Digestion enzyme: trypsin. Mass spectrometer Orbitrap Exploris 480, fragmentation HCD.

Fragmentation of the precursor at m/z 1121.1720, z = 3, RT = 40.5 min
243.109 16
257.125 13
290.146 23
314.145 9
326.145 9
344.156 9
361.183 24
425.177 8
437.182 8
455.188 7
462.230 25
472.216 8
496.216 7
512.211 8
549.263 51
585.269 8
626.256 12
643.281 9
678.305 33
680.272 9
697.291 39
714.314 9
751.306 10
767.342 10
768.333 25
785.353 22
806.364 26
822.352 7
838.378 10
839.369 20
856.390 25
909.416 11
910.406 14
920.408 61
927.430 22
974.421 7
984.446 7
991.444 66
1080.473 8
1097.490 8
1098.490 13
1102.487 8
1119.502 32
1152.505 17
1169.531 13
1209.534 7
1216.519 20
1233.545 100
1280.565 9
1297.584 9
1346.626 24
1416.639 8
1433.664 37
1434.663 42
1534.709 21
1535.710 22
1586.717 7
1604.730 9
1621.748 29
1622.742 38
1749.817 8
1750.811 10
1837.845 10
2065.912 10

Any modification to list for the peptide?
Nope.

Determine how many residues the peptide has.
Its length is 36 residues.

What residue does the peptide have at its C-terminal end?
It is arginine (R).

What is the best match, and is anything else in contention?
QGASQGNAAAAGNAGAGGNSQSTSINQANQESTADR
How sure: 99%

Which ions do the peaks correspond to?
y11 at 1233.545, y9 at 991.444, y8 at 920.408, y5 at 549.263, y13+i at 1434.663, b8-NH3 at 697.291, y15+i at 1622.742, y13 at 1433.664, y6 at 678.305, y10 at 1119.502, y15 at 1621.748, y7 at 806.364, y4 at 462.230, b9-NH3 at 768.333, b10 at 856.390, y12 at 1346.626, y3 at 361.183, y2 at 290.146, b9 at 785.353, b11 at 927.430, y14+i at 1535.710, y14 at 1534.709, b10-NH3 at 839.369, y11-NH3 at 1216.519, b14-NH3 at 1152.505, int(NQ) at 243.109, b11-NH3 at 910.406, b13 at 1098.490, b3 at 257.125, b14 at 1169.531, b7-NH3 at 626.256, b11-H2O at 909.416, b9-H2O at 767.342, b10-H2O at 838.378, int(NQA) at 314.145, b16 at 1297.584, b4 at 344.156, b8 at 714.314, b7 at 643.281, b4-H2O at 326.145, b16-NH3 at 1280.565, b13-H2O at 1080.473, b6-NH3 at 512.211, b5 at 472.216, y13-NH3 at 1416.639, b12 at 984.446, b15-NH3 at 1209.534, y9-NH3 at 974.421, b5-NH3 at 455.188